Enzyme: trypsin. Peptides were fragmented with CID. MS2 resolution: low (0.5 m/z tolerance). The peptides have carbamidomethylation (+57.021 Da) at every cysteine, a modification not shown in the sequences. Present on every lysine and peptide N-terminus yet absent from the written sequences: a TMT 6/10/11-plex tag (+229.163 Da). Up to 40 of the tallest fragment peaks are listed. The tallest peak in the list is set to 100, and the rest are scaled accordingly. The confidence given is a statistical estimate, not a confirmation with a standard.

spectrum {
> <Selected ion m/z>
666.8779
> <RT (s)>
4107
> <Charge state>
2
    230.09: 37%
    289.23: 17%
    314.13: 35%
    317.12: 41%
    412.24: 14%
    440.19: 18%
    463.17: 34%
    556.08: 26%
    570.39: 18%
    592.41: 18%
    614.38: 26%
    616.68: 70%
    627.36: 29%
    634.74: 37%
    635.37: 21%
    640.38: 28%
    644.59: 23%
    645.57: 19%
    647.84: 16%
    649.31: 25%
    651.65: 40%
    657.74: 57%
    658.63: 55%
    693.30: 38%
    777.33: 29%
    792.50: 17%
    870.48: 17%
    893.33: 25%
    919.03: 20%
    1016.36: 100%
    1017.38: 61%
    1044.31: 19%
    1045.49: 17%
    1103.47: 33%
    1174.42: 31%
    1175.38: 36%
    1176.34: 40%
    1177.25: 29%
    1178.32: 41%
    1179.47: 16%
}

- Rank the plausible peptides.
  SPLSYPAVNR, fairly confident

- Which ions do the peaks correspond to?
  1016.36: y(9)
1017.38: y(9)+i
657.74: parent-H2O^2
317.12: b(1)
777.33: b(5)
556.08: y(5)
614.38: b(4)
1044.31: b(8)
289.23: y(2) or a(1)